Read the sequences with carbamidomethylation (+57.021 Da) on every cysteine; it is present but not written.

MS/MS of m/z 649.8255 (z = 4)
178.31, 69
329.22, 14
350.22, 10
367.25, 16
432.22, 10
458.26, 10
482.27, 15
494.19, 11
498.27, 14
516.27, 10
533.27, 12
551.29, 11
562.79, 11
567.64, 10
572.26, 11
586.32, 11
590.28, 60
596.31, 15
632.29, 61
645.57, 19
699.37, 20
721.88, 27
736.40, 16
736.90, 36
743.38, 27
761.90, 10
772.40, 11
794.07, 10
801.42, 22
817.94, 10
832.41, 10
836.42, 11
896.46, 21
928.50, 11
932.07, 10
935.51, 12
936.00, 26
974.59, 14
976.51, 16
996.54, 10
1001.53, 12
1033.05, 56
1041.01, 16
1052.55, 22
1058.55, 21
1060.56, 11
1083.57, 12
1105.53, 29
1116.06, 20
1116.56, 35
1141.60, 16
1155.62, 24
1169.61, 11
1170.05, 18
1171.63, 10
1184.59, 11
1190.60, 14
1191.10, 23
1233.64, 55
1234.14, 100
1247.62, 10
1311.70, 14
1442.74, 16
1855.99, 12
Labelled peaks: 1116.56 y20-NH3++ | 1105.53 c20++ | 1191.10 y21++ iso1 | 1052.55 z19++ | 645.57 p-NH3++++ | 1170.05 c21++ | 1041.01 c19++ | 1190.60 y21++ | 1060.56 y19++ | 494.19 c4+ | 794.07 y21+++ | 432.22 z7++ | 817.94 y14++ | 516.27 y4-NH3+
Best candidate: SEMEEALTAITEELAVSMKEEKK
Match probability: 90%
Could also be: none
PTMs: none
Calculated mass: 2595.2659 Da
Explained intensity: 18%
Neutral mass: 2595.273 Da

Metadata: The biological material was derived from Homo sapiens. Conditions of this sample: material: frontal cortex; clinical group: Alzheimer disease; extract: sarkosyl-insoluble Tau fraction. Peptides were produced with trypsin as the protease. Acquisition: EThcD on Orbitrap Fusion Lumos.